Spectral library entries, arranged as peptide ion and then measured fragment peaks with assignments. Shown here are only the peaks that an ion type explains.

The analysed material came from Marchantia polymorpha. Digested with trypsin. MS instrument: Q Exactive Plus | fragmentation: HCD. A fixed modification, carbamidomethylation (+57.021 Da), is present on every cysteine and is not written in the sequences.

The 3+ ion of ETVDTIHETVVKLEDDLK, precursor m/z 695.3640
	m/z=102.055 rel=13 assignment=a1
	m/z=110.071 rel=15 assignment=H immonium
	m/z=129.102 rel=75 assignment=y1-H2O
	m/z=130.086 rel=16 assignment=y1-NH3
	m/z=147.112 rel=37 assignment=y1
	m/z=203.102 rel=26 assignment=a2
	m/z=213.086 rel=36 assignment=b2-H2O
	m/z=231.097 rel=25 assignment=b2
	m/z=242.186 rel=10 assignment=y2-H2O
	m/z=260.196 rel=100 assignment=y2
	m/z=267.110 rel=13 assignment=HE internal
	m/z=312.154 rel=18 assignment=b3-H2O
	m/z=375.222 rel=16 assignment=y3
	m/z=430.740 rel=13 assignment=y7(2+)
	m/z=528.229 rel=15 assignment=b5-H2O
	m/z=601.280 rel=16 assignment=y5-H2O
	m/z=618.664 rel=11 assignment=y16(3+)
	m/z=619.287 rel=14 assignment=y5
	m/z=689.358 rel=50 assignment=prec-H2O(3+)
	m/z=713.381 rel=54 assignment=y12(2+)
	m/z=732.375 rel=34 assignment=y6
	m/z=769.922 rel=16 assignment=y13(2+)
	m/z=820.446 rel=22 assignment=y14(2+)
	m/z=860.468 rel=26 assignment=y7
	m/z=877.961 rel=68 assignment=y15(2+)
	m/z=903.938 rel=19 assignment=b16-H2O(2+)
	m/z=927.495 rel=39 assignment=y16(2+)
	m/z=959.540 rel=14 assignment=y8
	m/z=1008.465 rel=11 assignment=b9-H2O
	m/z=1107.533 rel=16 assignment=b10-H2O
	m/z=1159.652 rel=13 assignment=y10
	m/z=1206.597 rel=19 assignment=b11-H2O
	m/z=1288.688 rel=12 assignment=y11
Confidence in the match: 99%